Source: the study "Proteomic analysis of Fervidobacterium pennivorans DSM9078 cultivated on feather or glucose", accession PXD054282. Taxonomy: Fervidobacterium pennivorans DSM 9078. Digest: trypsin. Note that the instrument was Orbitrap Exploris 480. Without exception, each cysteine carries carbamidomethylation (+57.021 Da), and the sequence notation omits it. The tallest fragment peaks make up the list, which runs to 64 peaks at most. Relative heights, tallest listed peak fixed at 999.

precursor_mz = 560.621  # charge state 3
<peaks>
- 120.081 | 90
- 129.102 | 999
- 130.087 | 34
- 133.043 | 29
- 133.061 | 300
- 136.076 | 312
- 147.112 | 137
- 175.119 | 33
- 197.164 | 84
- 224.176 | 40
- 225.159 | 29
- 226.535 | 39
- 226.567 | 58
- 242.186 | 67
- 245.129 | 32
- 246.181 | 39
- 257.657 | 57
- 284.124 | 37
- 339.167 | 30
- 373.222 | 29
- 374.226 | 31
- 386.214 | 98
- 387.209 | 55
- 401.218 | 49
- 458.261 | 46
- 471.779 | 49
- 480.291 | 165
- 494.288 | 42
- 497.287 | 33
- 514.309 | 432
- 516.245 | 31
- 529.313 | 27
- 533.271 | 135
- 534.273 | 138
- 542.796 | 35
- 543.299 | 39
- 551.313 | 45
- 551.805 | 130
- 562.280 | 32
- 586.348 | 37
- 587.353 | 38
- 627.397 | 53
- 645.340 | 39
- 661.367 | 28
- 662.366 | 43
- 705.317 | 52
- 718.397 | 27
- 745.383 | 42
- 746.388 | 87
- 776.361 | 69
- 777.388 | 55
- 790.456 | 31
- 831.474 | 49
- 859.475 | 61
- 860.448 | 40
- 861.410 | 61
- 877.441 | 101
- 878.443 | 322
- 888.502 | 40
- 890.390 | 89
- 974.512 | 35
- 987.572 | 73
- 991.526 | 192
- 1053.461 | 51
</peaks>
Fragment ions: [(147.11, "y1 +K"), (514.31, "y4 +PNR"), (257.66, "y4++"), (627.40, "y5 +I"), (790.46, "y6 +Y"), (705.32, "b7"), (776.36, "b8 +A"), (890.39, "b9 +N"), (1053.46, "b10 +Y"), (129.10, "y1-H2O"), (130.09, "y1-NH3"), (497.29, "y4-NH3"), (746.39, "y12-NH3++"), (120.08, "imm F"), (136.08, "imm Y")]
Possible peptides:
* GGGKEEFANYIPNRK: strong, 90%
Elemental formula: C74H114N22O23
Bond coverage: 6 of 14
Protein match: Metal-dependent hydrolase related to alanyl-tRNA synthetase HxxxH domain protein (Ferpe_0979, H9UC46)
Location: 345-359
Species: Fervidobacterium pennivorans
Neutral mass: 1678.841 Da